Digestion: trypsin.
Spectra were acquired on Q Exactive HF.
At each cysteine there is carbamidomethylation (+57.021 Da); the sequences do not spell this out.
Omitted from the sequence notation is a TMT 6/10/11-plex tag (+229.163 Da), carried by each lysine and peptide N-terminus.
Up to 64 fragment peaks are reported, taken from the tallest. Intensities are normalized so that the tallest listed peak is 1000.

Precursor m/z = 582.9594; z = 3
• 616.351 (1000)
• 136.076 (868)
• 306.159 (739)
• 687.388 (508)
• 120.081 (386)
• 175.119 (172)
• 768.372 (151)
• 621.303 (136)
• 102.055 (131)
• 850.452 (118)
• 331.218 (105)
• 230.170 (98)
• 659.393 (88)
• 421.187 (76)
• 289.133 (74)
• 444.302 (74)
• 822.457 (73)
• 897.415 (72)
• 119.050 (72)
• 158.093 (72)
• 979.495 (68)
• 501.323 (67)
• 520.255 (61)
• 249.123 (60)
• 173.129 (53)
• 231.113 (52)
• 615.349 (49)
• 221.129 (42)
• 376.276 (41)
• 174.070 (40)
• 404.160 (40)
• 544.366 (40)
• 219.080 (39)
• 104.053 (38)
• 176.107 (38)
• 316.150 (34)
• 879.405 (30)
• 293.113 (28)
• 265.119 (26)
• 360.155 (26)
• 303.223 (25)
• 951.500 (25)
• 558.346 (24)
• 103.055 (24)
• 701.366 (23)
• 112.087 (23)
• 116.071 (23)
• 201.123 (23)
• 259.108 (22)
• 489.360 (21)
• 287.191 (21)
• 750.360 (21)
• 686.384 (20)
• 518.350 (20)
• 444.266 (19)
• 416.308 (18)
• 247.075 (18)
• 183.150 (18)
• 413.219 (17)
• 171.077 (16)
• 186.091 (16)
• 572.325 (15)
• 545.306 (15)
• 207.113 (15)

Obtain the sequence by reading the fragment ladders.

The precursor has m/z 582.9594 and charge 3+, which gives a neutral mass of 1745.856 Da.

Reading from the C-terminal end, the y series starts at water plus a proton (19.018):
y1 175.119: +156.101 = R
y2 306.159: +131.040 = M
y3 421.187: +115.028 = D
y4 520.255: +99.068 = V
y5 621.303: +101.048 = T
y6 768.372: +147.069 = F
y7 897.415: +129.043 = E
Final y -> MH+: 849.45 = a gap (residues unknown)

Reading from the N-terminal end, the b series starts at a proton (1.007):
b1 331.218: +330.211 = T with the terminal +229.16
b2 444.302: +113.084 = L/I
b3 501.323: +57.021 = G
b4 616.351: +115.028 = D
b5 687.388: +71.037 = A
b6 850.452: +163.064 = Y
b7 979.495: +129.043 = E

Peptide: TLGDAYEFTVDMR | calculated mass: 1745.850 Da. Caveat: nothing in these steps tells L from I.

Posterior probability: 99%
Assignments:
102.055,imm(E)
104.053,imm(M)
112.087,imm(R-NH3)
120.081,imm(F)
136.076,imm(Y)
158.093,y1-NH3+
173.129,int. TV-CO
175.119,y1+
201.123,int. TV
219.080,int. DM-CO
221.129,int. FT-CO
230.170,whole tag
231.113,int. FT-H2O
247.075,int. DM
249.123,int. FT
265.119,int. YE-CO
289.133,y2-NH3+
293.113,int. YE
303.223,a1+
306.159,y2+
316.150,int. TVD
331.218,b1+
404.160,y3-NH3+
416.308,a2+
421.187,y3+
444.302,b2+
501.323,b3+
520.255,y4+
616.351,b4+
621.303,y5+
659.393,a5+
687.388,b5+
750.360,y6-H2O+
768.372,y6+
822.457,a6+
850.452,b6+
879.405,y7-H2O+
897.415,y7+
951.500,a7+
979.495,b7+